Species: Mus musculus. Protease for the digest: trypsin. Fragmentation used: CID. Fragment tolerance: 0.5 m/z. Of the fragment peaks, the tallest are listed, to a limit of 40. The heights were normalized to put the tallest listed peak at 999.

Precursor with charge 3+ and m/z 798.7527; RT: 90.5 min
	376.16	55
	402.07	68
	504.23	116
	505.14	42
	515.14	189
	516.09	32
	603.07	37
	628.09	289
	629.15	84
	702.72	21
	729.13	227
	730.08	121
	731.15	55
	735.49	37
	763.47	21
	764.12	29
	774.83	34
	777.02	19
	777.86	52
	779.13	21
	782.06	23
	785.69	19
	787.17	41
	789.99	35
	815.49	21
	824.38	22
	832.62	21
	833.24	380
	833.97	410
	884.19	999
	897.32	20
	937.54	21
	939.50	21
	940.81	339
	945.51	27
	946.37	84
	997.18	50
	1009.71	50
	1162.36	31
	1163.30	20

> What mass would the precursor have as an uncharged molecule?
2393.236 Da [(m/z − 1.00728) × 3].

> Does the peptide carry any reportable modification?
Yes. Modification(s): acetylation on the N-terminus, carbamidomethylation on C10 and a TMT 6/10/11-plex tag on K19.

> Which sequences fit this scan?
(ac)-TEELITPVYC(cam)TGVSAQVQK(tmt) (prob. 0.99)

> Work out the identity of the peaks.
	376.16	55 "y(1)"
	402.07	68 "b(3)"
	504.23	116 "y(2)"
	505.14	42 "y(2) isotope"
	515.14	189 "b(4)"
	516.09	32 "b(4) isotope"
	603.07	37 "y(3)"
	628.09	289 "b(5)"
	629.15	84 "b(5) isotope"
	702.72	21 "?"
	729.13	227 "b(6)"
	730.08	121 "b(6) isotope"
	731.15	55 "?"
	735.49	37 "y(11)(2+)"
	763.47	21 "?"
	764.12	29 "?"
	774.83	34 "?"
	777.02	19 "?"
	777.86	52 "?"
	779.13	21 "?"
	782.06	23 "?"
	785.69	19 "?"
	787.17	41 "?"
	789.99	35 "?"
	815.49	21 "?"
	824.38	22 "?"
	832.62	21 "?"
	833.24	380 "y(13)(2+)"
	833.97	410 "?"
	884.19	999 "y(14)(2+)"
	897.32	20 "a(8)"
	937.54	21 "?"
	939.50	21 "?"
	940.81	339 "y(15)(2+)"
	945.51	27 "?"
	946.37	84 "b(17)(2+)"
	997.18	50 "y(16)(2+)"
	1009.71	50 "?"
	1162.36	31 "?"
	1163.30	20 "?"